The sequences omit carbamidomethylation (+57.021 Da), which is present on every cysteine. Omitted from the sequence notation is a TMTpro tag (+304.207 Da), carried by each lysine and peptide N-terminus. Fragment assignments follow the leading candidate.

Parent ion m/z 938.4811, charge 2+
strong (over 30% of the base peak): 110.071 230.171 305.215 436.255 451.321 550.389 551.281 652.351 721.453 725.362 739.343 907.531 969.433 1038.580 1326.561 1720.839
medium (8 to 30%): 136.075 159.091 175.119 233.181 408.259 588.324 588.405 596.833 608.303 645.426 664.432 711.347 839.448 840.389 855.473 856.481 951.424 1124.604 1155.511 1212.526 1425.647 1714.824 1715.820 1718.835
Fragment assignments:
- 159.091: imm. W
- 305.215: whole tag
- 408.259: a1
- 436.255: b1
- 451.321: y1
- 550.389: y2
- 551.281: b2
- 608.303: b3
- 664.432: y3
- 711.347: a4
- 721.453: y4
- 739.343: b4
- 840.389: b5
- 907.531: y5
- 951.424: b6-H2O
- 969.433: b6
- 1155.511: b7
- 1212.526: b8
- 1425.647: b10
Hits:
1. MDGMTEWGNVK | very high
Chemical formula: C69[13C]14H132N16[15N]4O24S2
Theoretical neutral mass: 1874.9516 Da
Precursor error: -2.1 ppm
Intensity explained: 56%
Cleavages seen: 10 of 10
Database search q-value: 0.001
Taxon: Homo sapiens
Neutral mass: 1874.948 Da
Residues whose order the peaks leave open: none

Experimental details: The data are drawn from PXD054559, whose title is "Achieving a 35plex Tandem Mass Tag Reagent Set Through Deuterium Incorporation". The sample derives from Homo sapiens. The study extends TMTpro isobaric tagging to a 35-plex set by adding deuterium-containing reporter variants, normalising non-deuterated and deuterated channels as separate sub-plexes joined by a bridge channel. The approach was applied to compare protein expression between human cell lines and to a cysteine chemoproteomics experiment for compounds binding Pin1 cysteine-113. Recorded for this sample: material: cells. Proteins were subjected to digestion with trypsin. How were the ions fragmented? By HCD.